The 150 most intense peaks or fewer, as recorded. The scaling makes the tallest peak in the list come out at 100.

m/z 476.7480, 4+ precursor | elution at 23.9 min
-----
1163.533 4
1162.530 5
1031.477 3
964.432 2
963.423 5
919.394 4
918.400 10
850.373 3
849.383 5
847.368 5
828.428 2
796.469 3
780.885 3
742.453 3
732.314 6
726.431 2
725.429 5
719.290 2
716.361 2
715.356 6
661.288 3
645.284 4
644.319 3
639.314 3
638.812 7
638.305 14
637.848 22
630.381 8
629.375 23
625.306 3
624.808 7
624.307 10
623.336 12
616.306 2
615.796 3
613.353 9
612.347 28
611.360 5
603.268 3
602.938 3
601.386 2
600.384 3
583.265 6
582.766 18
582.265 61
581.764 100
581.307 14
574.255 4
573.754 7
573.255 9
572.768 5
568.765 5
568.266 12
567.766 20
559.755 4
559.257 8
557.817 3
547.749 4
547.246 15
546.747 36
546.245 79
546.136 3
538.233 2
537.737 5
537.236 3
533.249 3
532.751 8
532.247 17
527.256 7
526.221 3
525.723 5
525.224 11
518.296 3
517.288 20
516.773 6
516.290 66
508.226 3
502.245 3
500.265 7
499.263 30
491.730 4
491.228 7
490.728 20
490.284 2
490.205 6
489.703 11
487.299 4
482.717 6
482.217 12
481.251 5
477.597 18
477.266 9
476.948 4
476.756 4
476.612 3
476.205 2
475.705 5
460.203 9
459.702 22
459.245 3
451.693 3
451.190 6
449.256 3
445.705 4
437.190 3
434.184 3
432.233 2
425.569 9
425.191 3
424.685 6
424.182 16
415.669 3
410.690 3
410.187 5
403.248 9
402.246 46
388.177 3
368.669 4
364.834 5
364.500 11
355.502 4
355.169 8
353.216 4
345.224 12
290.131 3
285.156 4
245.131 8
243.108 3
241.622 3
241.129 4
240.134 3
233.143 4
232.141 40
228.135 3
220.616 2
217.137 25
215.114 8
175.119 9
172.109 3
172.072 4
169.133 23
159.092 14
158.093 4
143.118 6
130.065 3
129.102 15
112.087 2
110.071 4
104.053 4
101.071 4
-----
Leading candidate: LMWSHGHNQAIINGIGR 0.99
PTMs: none; Calculated mass: 1902.9635 Da; Mass error: -0.3 ppm; Share of listed intensity explained: 59%; Bonds covered: 11 of 16; Protein match: Sulfatase (Amuc_0121, B2ULS2); Residues: 213-229; Taxon: Akkermansia muciniphila; Observed mass: 1902.963 Da; Residues whose order the peaks leave open: L1-M2, W3-H7
Fragment ions: 101.071 (imm Q) | 104.053 (imm M) | 110.071 (imm H) | 112.087 (imm R-NH3) | 158.093 (y_1-NH3) | 159.092 (imm W) | 172.072 (internal NG) | 175.119 (y_1) | 215.114 (y_2-NH3) | 217.137 (a_2) | 228.135 (internal IN) | 232.141 (y_2) | 233.143 (y_2 isotope) | 243.108 (internal NQ) | 245.131 (b_2) | 285.156 (internal ING) | 345.224 (y_3) | 364.500 (b_9^3) | 364.834 (b_9^3 isotope) | 388.177 (b_10^3) | 402.246 (y_4) | 403.248 (y_4 isotope) | 437.190 (internal GHNQ) | 482.217 (b_8^2) | 482.717 (b_8^2 isotope) | 499.263 (y_5-NH3) | 500.265 (y_5-NH3 isotope) | 516.290 (y_5) | 537.236 (b_9-H2O^2) | 537.737 (b_9-NH3^2) | 538.233 (b_9-NH3^2 isotope) | 546.245 (b_9^2) | 546.747 (b_9^2 isotope) | 547.246 (b_9^2 2nd isotope) | 547.749 (b_9^2 3rd isotope) | 573.255 (b_10-NH3^2) | 573.754 (b_10-NH3^2 isotope) | 574.255 (b_10-NH3^2 2nd isotope) | 581.764 (b_10^2) | 582.265 (b_10^2 isotope) | 582.766 (b_10^2 2nd isotope) | 583.265 (b_10^2 3rd isotope) | 612.347 (y_6-NH3) | 613.353 (y_6-NH3 isotope) | 629.375 (y_6) | 630.381 (y_6 isotope) | 638.305 (b_11^2) | 638.812 (b_11^2 isotope) | 639.314 (b_11^2 2nd isotope) | 725.429 (y_7-NH3) | 726.431 (y_7-NH3 isotope) | 742.453 (y_7) | 796.469 (y_8-NH3) | 849.383 (b_7) | 963.423 (b_8) | 964.432 (b_8 isotope) | 1162.530 (b_10) | 1163.533 (b_10 isotope)

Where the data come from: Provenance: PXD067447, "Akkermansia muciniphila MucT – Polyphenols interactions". The sample was taken from Akkermansia muciniphila ATCC BAA-835. Experimental condition: strain: MucT (ATCC BAA-835); material: cells; medium: basal medium; treatment: vehicle control; time: 21 h. The proteins were cleaved with trypsin. Instrument used: Orbitrap Exploris 480. Fragmentation used: HCD.